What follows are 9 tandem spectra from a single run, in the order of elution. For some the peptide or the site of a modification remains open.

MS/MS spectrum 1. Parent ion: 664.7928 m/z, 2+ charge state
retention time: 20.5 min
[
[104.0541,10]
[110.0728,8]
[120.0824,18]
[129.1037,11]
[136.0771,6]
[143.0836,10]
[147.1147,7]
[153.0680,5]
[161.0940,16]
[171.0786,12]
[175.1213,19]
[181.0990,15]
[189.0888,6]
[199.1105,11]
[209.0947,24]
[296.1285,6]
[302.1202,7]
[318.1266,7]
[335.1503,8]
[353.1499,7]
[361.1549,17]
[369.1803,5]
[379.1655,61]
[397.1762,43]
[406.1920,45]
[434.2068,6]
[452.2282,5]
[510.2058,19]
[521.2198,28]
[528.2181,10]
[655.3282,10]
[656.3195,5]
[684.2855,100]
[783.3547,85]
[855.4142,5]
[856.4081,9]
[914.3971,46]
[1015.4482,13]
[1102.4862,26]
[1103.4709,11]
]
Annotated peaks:
- y1, 175.1213
- y2, 335.1503
- y3, 406.1920
- y4, 521.2198
- y5, 684.2855
- y6, 783.3547
- y7, 914.3971
- y8, 1015.4482
- y9, 1102.4862
- y2-NH3, 318.1266
- b2-H2O, 209.0947
- b3-H2O, 296.1285
- b4-H2O, 397.1762
- b5-H2O, 528.2181
- a2, 199.1105
- internal ST-CO, 161.0940
- internal ST-H2O, 171.0786
- internal ST, 189.0888
- immonium M, 104.0541
- immonium Y, 136.0771
Candidate: EPSTMVYDAC(cam)R
How sure: 99%
Other candidates: none
Modified residues: carbamidomethylation on C10; Share of listed intensity explained: 68%

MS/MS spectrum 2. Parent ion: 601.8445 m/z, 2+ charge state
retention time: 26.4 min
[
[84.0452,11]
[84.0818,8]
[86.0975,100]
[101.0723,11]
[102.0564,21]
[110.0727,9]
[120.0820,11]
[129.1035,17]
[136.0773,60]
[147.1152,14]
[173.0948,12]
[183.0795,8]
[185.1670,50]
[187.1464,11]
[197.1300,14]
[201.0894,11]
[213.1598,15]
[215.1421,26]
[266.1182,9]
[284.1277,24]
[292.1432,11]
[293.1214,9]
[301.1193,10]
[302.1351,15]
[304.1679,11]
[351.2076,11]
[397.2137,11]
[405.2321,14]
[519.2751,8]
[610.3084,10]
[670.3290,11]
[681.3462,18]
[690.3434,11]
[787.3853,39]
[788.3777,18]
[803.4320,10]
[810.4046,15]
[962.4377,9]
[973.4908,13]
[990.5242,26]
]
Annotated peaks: no ion series assigned
Candidate: unidentified

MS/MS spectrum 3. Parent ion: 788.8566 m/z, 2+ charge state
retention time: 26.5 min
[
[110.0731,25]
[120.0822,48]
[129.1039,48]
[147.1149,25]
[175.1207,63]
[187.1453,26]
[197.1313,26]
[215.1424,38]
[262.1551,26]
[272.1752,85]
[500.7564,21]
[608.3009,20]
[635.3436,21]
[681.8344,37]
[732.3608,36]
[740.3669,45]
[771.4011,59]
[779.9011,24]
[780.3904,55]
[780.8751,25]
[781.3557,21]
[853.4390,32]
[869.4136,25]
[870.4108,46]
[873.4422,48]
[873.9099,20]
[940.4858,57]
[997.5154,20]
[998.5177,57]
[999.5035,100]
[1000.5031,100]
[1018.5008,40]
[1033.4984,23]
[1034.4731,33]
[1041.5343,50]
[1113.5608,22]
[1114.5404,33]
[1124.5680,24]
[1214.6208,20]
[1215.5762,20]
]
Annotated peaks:
- y1, 175.1207
- y2, 262.1551
- y6, 740.3669
- y8, 940.4858
- y9, 1041.5343
- y10-CH4SO, 1124.5680
Candidate: SGDEM(ox)TSLSEYVSR
How sure: 90%
Other candidates: none
Modified residues: oxidation on M5; Share of listed intensity explained: 17%

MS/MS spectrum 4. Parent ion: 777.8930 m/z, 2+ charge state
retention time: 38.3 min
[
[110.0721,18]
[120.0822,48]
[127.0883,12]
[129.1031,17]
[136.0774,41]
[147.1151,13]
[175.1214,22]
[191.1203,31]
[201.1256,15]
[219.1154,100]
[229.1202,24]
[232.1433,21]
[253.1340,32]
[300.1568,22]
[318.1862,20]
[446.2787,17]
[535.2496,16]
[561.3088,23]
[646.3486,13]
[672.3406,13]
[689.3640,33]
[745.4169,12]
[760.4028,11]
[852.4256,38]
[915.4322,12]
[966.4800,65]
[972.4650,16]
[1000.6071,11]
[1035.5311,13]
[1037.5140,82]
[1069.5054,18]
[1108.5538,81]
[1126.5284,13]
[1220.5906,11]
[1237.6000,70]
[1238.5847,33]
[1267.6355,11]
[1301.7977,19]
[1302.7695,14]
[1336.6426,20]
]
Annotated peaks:
- y1, 175.1214
- y2, 232.1433
- y4, 446.2787
- y5, 561.3088
- y6, 689.3640
- y7, 852.4256
- y8, 966.4800
- y9, 1037.5140
- y10, 1108.5538
- y11, 1237.6000
- b2, 219.1154
- b3, 318.1862
- y6-NH3, 672.3406
- a2, 191.1203
- internal VE-CO, 201.1256
- internal VE, 229.1202
- internal AVE, 300.1568
- immonium F, 120.0822
- immonium Y, 136.0774
Candidate: FAVEAANYQDTIGR
How sure: 99%
Other candidates: none
Modified residues: none; Share of listed intensity explained: 70%

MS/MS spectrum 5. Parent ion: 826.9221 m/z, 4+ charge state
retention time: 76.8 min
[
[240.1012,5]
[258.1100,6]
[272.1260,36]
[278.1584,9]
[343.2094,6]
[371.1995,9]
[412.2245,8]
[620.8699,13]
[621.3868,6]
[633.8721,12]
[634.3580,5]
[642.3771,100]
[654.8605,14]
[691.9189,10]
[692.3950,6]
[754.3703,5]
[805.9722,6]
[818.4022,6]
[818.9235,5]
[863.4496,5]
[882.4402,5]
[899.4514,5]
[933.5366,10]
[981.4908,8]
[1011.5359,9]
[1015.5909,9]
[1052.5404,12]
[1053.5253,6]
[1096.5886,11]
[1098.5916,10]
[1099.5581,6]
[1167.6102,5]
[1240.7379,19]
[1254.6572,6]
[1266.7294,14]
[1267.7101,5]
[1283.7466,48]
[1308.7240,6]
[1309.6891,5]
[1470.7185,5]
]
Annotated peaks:
- y2, 278.1584
- y8, 899.4514
- y15²⁺, 863.4496
- b2, 258.1100
- b3, 371.1995
- b27³⁺, 1053.5253
- y8-NH3, 882.4402
- y11-NH3, 1167.6102
- b2-H2O, 240.1012
- a3, 343.2094
Candidate: EQLEEEEEAKHNLEK(carb)QIATLHAQVADMK
How sure: 20%
Other candidates: EQLEEEEEAK(carb)HNLEKQIATLHAQVADMK, 15%
Too few site-determining ions to place the modification firmly.

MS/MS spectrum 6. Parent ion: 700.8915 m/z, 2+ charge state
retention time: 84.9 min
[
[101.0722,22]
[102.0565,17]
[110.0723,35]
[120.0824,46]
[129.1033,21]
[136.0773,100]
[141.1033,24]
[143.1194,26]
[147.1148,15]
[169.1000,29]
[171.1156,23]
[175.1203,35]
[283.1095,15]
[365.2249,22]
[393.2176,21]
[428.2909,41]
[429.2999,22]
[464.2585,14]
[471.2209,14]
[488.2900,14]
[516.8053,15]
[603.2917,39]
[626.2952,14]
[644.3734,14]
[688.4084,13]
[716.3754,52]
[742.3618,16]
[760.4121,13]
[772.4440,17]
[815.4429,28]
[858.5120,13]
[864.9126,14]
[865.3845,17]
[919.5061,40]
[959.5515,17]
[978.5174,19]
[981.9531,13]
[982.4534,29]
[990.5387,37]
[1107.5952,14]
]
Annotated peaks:
- y1, 175.1203
- y5, 644.3734
- y6, 772.4440
- y7, 919.5061
- y8, 990.5387
- b4-H2O, 393.2176
- b5-H2O, 464.2585
- a1, 102.0565
- immonium Q, 101.0722
- immonium F, 120.0824
Candidate: EPALAFQLELNR
How sure: 90%
Other candidates: none
Modified residues: none; Share of listed intensity explained: 27%

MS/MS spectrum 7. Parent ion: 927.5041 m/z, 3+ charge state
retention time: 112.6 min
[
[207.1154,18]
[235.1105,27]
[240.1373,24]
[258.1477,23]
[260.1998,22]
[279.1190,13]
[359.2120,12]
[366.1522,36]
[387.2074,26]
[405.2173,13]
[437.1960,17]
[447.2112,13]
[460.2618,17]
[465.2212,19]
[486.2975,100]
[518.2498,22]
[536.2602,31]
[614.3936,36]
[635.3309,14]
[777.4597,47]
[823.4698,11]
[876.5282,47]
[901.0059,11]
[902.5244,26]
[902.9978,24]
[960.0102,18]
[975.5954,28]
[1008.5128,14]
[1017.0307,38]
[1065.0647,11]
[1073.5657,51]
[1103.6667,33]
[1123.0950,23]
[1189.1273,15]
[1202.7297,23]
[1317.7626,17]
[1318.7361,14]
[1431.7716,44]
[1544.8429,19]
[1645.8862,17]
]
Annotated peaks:
- y12, 1431.7716
- y13, 1544.8429
- y18²⁺, 1065.0647
- b2, 258.1477
- b3, 405.2173
- b8²⁺, 460.2618
- b18²⁺, 1008.5128
- b2-H2O, 240.1373
- b3-H2O, 387.2074
Candidate: EKFSSALRNSNLEIPDTLQELFAR at M+2
How sure: 65%
Other candidates: none

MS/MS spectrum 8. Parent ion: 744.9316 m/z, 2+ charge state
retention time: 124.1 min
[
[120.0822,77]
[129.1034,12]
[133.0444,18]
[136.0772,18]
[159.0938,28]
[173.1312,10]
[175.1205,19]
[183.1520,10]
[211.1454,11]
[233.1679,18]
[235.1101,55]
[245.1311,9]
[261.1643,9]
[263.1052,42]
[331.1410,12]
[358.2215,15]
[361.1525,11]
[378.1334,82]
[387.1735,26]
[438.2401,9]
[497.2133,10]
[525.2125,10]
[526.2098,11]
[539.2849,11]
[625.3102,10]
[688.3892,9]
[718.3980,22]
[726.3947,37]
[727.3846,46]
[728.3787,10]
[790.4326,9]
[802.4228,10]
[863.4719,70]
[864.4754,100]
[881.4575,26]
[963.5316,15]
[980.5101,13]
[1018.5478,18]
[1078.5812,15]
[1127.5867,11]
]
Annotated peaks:
- y8, 790.4326
- y10, 1018.5478
- y13²⁺, 688.3892
- b2, 211.1454
- y1-H2O, 129.1034
- a2, 183.1520
- immonium F, 120.0822
Candidate: LPFIDISVAVATDK
How sure: 45%
Other candidates: none

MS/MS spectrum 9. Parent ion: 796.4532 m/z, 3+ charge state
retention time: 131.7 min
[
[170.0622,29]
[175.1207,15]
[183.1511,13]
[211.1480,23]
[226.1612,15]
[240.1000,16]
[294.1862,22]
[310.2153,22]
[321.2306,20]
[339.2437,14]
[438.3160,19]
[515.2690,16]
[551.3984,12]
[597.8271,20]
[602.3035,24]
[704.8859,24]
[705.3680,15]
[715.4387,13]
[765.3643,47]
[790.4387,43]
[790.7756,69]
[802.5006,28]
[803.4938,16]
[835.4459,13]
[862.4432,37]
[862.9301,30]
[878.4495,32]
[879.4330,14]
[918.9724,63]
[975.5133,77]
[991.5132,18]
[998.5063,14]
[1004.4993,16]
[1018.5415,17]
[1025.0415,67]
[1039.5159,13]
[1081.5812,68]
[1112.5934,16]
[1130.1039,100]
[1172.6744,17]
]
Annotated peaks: no ion series assigned
Candidate: no peptide assigned

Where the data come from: Sampled organism(s): Homo sapiens. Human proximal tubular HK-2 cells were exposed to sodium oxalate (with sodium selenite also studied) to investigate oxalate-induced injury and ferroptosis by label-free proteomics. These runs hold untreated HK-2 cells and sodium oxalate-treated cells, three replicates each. Sample details: strain: HK-2; material: cells; treatment: sodium oxalate. Cleavage enzyme: trypsin. Instrument and fragmentation method: Q Exactive, HCD.